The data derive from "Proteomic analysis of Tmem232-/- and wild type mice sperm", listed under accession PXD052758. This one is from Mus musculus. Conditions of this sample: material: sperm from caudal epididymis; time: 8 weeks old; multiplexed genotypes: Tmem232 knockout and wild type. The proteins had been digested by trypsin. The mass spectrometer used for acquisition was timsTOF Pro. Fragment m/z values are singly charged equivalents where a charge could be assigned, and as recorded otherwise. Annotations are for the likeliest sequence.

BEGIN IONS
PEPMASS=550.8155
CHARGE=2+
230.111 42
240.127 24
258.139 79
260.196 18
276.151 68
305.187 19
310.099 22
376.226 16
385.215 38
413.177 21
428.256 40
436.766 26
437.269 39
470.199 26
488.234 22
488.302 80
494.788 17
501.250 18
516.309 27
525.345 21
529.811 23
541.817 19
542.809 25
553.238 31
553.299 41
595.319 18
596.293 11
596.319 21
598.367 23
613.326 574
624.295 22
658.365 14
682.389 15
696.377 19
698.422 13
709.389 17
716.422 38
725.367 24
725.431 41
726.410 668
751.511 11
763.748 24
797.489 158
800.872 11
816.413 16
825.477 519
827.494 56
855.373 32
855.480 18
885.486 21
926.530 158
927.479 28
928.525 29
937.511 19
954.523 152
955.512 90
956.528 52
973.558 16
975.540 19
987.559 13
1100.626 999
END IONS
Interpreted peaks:
y2: 276.151
y4: 488.302
y6: 716.422
y7^2+: 436.766
y8: 987.559
b3: 385.215
b5: 613.326
b6: 726.410
b7: 825.477
b8: 954.523
y2-18: 258.139
y6-18: 698.422
y7-17: 855.480
y7-17^2+: 428.256
b5-18: 595.319
b5-17: 596.293
b6-17: 709.389
b8-17: 937.511
a8: 926.530
precursor-18^2+: 541.817
precursor: 1100.626
Interpretation: IDRLDLVEK [firm, 99%]
Mods: none | Chemical formula: C48H85N13O16 | Monoisotopic mass: 1099.6237 Da | Share of listed intensity explained: 75% | Backbone bonds with an ion: 7 of 8 | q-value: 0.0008 | Taxon: Mus musculus